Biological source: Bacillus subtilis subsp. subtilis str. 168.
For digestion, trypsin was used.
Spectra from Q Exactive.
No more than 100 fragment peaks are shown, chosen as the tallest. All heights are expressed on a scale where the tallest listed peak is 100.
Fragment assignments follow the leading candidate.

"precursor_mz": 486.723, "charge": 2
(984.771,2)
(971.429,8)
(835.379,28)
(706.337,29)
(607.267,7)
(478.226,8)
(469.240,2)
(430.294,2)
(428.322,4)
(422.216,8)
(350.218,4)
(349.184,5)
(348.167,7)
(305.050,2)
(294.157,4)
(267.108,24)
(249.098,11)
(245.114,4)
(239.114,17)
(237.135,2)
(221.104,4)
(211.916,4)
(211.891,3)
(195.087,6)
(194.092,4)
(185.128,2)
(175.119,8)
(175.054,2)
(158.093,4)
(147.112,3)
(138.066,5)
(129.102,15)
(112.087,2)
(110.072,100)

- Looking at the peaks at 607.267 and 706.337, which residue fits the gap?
  The match is valine (V): gap 99.070, residue mass 99.068.

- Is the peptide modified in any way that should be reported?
  Nope.

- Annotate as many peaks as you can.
  y1 = 175.12, y3 = 349.18, y4 = 478.23, y5 = 607.27, y6 = 706.34, y7 = 835.38, b2 = 267.11, y1-NH3 = 158.09, b2-H2O = 249.10, b3-H2O = 348.17, a2 = 239.11, Imm-H = 110.07, Imm-R-NH3 = 112.09

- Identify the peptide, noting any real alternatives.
  HEVEESSR (99%)

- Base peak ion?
  The ion at m/z 110.072 is Imm-H, corresponding to the immonium ion of histidine.